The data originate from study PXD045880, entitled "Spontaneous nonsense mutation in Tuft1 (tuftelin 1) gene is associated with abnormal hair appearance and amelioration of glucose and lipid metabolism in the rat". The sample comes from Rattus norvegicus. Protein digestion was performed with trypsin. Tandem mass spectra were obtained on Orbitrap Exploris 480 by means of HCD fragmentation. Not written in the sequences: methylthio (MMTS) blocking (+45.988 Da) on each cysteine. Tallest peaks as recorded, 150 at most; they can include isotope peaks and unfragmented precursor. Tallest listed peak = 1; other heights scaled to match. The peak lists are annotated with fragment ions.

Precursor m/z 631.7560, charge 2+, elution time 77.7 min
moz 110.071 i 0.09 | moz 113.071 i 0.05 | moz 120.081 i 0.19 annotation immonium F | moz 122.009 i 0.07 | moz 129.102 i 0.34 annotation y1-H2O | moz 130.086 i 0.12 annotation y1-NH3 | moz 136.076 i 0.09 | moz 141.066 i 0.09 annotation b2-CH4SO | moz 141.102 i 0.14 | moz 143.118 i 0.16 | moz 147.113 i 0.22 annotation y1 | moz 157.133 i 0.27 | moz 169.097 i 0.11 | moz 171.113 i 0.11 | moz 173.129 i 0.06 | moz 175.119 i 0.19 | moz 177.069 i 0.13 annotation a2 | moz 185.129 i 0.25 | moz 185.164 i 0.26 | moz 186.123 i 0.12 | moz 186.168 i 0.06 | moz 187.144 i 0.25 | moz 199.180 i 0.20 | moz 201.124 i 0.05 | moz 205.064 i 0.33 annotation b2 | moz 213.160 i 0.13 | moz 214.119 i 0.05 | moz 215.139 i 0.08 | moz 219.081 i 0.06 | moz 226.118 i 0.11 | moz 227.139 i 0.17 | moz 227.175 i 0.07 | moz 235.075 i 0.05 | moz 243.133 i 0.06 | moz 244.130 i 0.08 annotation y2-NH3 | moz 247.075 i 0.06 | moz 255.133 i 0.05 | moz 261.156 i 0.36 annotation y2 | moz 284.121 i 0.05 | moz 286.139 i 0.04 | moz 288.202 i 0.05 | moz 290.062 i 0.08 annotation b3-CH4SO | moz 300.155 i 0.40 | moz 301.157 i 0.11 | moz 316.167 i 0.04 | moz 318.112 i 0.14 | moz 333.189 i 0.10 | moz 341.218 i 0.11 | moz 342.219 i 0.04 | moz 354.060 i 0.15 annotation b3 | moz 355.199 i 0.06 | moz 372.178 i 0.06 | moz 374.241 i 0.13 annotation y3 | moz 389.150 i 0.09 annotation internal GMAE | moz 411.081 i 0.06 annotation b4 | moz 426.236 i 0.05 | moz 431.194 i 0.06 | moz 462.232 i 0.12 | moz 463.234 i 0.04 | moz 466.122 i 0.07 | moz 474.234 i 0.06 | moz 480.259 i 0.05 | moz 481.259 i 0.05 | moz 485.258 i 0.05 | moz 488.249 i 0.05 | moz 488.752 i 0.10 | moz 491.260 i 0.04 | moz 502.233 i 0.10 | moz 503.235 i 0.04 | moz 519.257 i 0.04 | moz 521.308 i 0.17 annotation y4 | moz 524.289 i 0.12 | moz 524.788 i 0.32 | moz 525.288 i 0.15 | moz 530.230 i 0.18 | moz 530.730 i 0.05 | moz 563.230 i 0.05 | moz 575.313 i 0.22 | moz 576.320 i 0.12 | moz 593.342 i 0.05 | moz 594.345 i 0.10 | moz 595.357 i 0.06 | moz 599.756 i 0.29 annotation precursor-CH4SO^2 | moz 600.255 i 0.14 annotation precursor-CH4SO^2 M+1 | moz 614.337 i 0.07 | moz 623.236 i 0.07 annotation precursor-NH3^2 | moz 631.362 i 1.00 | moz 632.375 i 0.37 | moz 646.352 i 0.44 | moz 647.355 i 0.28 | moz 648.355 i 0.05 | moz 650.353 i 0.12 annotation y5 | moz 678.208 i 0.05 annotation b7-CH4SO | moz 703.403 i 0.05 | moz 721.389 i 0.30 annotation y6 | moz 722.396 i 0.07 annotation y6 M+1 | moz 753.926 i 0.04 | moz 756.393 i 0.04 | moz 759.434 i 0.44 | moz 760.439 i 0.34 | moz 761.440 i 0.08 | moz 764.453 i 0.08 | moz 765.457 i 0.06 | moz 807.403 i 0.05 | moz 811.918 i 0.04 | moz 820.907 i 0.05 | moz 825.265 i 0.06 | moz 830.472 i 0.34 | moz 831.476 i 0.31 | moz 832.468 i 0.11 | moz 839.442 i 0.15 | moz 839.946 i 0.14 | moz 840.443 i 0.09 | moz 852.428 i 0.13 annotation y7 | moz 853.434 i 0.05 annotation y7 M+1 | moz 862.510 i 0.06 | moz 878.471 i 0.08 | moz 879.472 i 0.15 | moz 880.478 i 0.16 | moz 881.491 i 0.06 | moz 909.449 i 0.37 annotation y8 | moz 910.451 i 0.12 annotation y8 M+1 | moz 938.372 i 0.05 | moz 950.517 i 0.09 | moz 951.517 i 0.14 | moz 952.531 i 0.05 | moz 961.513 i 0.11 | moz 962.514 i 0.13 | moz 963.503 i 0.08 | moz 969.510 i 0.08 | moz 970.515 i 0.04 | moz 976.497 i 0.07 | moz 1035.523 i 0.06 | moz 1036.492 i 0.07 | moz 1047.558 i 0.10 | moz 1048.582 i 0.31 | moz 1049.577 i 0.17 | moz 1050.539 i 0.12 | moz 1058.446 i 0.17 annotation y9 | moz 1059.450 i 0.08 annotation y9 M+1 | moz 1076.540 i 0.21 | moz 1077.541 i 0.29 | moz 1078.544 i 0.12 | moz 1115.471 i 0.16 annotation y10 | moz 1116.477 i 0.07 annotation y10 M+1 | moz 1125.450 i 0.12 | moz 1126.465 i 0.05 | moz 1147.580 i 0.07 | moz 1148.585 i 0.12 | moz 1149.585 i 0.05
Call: M[Oxidation]GCGMAEFLNK
Confidence: 99%
Modified residues: oxidation on M1; Formula: C51H83N13O16S4; Backbone bonds with an ion: 10 of 10; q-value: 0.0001
Likely co-fragmented peptide: LADMALALESAR/2 at m/z 630.84, with y1 (175.119) | b2 (185.129) | b3 (300.155) | y3 (333.189) | b4 (431.194) | y4 (462.232) | b5 (502.233) | y5 (575.313) | y6 (646.352) | y7 (759.434) | y8 (830.472) | y9 (961.513) | y10 (1076.540) | y11 (1147.580)